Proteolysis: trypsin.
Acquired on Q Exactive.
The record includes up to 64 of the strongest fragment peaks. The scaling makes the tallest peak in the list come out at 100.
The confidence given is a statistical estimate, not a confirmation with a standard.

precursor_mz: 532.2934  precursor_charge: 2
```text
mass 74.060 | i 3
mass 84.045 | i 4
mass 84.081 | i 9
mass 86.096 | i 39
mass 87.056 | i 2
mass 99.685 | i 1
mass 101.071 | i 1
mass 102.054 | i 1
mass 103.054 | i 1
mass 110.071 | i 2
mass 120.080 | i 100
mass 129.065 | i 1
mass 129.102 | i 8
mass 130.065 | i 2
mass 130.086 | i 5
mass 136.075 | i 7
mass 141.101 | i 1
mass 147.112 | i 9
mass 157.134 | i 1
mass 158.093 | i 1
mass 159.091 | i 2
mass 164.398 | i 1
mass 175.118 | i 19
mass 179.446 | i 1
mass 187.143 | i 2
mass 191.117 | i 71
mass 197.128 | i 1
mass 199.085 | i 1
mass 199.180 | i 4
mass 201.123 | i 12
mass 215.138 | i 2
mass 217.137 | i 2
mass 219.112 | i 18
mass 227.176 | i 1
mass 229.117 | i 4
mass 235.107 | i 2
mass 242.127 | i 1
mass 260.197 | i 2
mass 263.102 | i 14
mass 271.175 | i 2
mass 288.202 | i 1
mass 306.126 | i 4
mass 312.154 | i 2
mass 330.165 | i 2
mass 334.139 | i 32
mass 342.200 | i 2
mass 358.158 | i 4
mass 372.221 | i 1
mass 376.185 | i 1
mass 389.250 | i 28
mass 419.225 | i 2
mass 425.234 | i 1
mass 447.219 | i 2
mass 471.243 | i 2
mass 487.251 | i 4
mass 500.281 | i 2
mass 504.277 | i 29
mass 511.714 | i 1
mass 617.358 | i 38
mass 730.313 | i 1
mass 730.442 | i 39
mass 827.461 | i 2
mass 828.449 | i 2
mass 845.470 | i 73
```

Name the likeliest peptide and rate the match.
AFDLIDTIR
Chance of being right: 99%

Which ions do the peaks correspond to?
m/z 120.08: immonium F
m/z 845.47: y7
m/z 191.12: a2
m/z 86.10: immonium L/I
m/z 730.44: y6
m/z 617.36: y5
m/z 334.14: b3
m/z 504.28: y4
m/z 389.25: y3
m/z 175.12: y1
m/z 219.11: b2
m/z 263.10: internal FD
m/z 201.12: internal DL-CO
m/z 229.12: internal DL
m/z 487.25: y4-NH3
m/z 199.18: internal LI-CO
m/z 74.06: immonium T
m/z 447.22: b4
m/z 419.23: a4
m/z 271.18: y2-NH3
m/z 342.20: internal DLI
m/z 187.14: internal TI-CO
m/z 330.17: internal IDT
m/z 827.46: y7-H2O
m/z 828.45: y7-NH3
m/z 215.14: internal TI
m/z 312.15: internal IDT-H2O
m/z 235.11: internal FD-CO
m/z 227.18: internal LI
m/z 288.20: y2
m/z 376.19: internal FDL
m/z 197.13: internal TI-H2O
m/z 158.09: y1-NH3
m/z 372.22: y3-NH3

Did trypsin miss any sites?
No missed cleavages.

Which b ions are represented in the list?
b2, b3 and b4.

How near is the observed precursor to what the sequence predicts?
Calculated m/z: 532.2928; error: +1.2 ppm.